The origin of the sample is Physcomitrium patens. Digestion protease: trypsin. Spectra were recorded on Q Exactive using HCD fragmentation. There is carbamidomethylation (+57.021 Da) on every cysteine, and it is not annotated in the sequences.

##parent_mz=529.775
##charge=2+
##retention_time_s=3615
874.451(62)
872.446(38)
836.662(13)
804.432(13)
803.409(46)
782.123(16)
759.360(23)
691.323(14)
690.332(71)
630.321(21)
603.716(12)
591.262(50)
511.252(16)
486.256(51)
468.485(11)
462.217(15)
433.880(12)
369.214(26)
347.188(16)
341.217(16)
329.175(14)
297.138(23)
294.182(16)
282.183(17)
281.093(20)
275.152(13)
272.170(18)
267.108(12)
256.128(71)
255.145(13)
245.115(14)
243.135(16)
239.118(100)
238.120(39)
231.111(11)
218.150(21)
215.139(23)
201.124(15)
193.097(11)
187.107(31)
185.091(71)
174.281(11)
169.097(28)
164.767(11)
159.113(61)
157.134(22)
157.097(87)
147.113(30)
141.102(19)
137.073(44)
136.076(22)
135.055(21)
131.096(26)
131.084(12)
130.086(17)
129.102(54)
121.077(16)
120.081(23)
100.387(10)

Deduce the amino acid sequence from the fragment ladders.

Neutral mass 1057.535 Da (precursor m/z 529.775, 2+).

y ladder, starting at 19.018 for water plus a proton, read from the C-terminus:
y1 147.113: +128.095 = K
y2 218.150: +71.037 = A
y3 347.188: +129.038 = E
y4 462.217: +115.029 = D
y5 591.262: +129.045 = E
y6 690.332: +99.070 = V
y7 803.409: +113.077 = L/I
y8 874.451: +71.042 = A
Step from the final y ion to the whole peptide (MH+): 184.09 = maybe P + S; order not shown

From a start of one proton (1.007), the b ions read from the N-terminal end:
b2 185.091: +184.084 = maybe P + S; order not shown
b3 256.128: +71.037 = A
b4 369.214: +113.086 = L/I

Reading, N- to C-terminus: {184.084}ALVEDEAK (unresolved stretches are given as masses). Each L may be isoleucine.

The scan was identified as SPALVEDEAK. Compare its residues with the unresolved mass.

SP weighs 184.085, for the gap of 184.084.
Calculated mass 1057.529 Da; observed 1057.535 Da.

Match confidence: near certain
Interpreted peaks:
- 157.097: a2
- 185.091: b2
- 256.128: b3
- 690.332: y6
- 874.451: y8
- 129.102: y1-H2O
- 486.256: y9^2
- 591.262: y5
- 803.409: y7
- 238.120: b3-H2O
- 147.113: y1
- 169.097: internal-PA
- 369.214: b4
- 218.150: y2
- 141.102: internal-PA-CO
- 282.183: internal-PAL
- 130.086: y1-NH3
- 347.188: y3
- 341.217: a4
- 462.217: y4
- 201.124: y2-NH3